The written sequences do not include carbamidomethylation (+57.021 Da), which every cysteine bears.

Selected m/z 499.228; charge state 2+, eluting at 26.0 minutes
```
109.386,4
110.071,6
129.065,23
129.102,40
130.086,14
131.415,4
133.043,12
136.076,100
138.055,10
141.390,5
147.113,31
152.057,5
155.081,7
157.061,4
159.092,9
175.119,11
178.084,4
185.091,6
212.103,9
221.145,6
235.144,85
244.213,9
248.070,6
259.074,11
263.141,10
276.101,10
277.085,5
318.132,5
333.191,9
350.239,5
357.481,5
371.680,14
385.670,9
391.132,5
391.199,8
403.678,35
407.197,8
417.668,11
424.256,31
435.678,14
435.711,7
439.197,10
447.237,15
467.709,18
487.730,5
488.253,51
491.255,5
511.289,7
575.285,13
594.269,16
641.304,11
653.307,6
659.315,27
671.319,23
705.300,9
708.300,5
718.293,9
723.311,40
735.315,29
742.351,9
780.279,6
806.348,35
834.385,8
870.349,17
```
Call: YVCSPPM[Oxidation]K
Probability correct: 0.99
Modified residues: oxidation on M7 | Chemical formula: C43H68N10O13S2 | Backbone bonds with an ion: 6 of 7 | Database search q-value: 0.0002 | Species: Entamoeba histolytica | Measured neutral mass: 996.441 Da | Order not fixed by the main ion series: P6-M7
Interpreted peaks: 129.10 -> y1-H2O, 130.09 -> y1-NH3, 133.04 -> immonium C(cam), 136.08 -> immonium Y, 147.11 -> y1, 235.14 -> a2, 263.14 -> b2, 391.20 -> y3, 424.26 -> y4-CH4SO, 488.25 -> y4, 511.29 -> y5-CH4SO, 575.29 -> y5, 671.32 -> y6-CH4SO, 718.29 -> y6-NH3, 735.32 -> y6, 834.39 -> y7
Further peaks fit a co-eluting peptide: GAM[Oxidation]EM[Oxidation]NWK (2+), giving 129.07 -> b2, 276.10 -> b3, 333.19 -> y2, 447.24 -> y3, 594.27 -> y4, 723.31 -> y5, 870.35 -> y6

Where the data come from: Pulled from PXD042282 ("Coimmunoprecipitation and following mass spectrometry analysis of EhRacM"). The sample material stems from Entamoeba histolytica HM-1:IMSS. Conditions of this sample: strain: HM-1:IMSS; material: trophozoites; genotype: HA-EhRacM overexpression; treatment: DSP crosslinking; medium: BIS medium; extract: anti-HA co-immunoprecipitation eluate. Proteolytic enzyme: trypsin. Recorded on Orbitrap Fusion Lumos.